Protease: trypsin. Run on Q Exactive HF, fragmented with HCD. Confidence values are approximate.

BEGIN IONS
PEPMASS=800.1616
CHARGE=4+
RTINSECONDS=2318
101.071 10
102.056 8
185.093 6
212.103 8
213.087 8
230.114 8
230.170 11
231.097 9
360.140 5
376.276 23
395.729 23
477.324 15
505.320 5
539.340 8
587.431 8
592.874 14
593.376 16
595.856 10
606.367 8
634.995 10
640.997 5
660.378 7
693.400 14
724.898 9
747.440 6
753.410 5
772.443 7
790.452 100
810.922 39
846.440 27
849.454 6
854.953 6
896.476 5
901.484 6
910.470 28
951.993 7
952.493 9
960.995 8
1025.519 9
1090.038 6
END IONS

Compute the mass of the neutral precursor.
Computed: 3196.617 Da. Method: (m/z − 1.00728) × 4.

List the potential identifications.
[TMT6plex]-K[TMT6plex]PFMLDEEGDAQTEETQPSETK[TMT6plex] - firm, 99%

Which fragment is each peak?
m/z 790.452: y5
m/z 810.922: b10++
m/z 910.470: b12++
m/z 846.440: b11++
m/z 395.729: y5++
m/z 376.276: y1
m/z 477.324: y2
m/z 693.400: y4
m/z 230.170: tag ion
m/z 595.856: b6++
m/z 101.071: imm Q
m/z 231.097: int. TE
m/z 724.898: b8++
m/z 1025.519: b14++
m/z 952.493: b13-H2O++ 13C
m/z 212.103: int. QT-H2O
m/z 606.367: y3
m/z 960.995: b13++
m/z 230.114: int. QT
m/z 102.056: imm E
m/z 213.087: int. TE-H2O
m/z 587.431: b1
m/z 660.378: b7++
m/z 772.443: y5-H2O
m/z 951.993: b13-H2O++
m/z 1090.038: b15++
m/z 901.484: y6-NH3
m/z 185.093: int. PS
m/z 753.410: b9++
m/z 360.140: int. TEE

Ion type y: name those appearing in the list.
y1, y2, y3, y4 and y5.

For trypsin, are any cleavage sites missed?
Zero missed sites.

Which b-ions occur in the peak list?
b1, b6, b7, b8, b9, b10, b11, b12, b13, b14 and b15.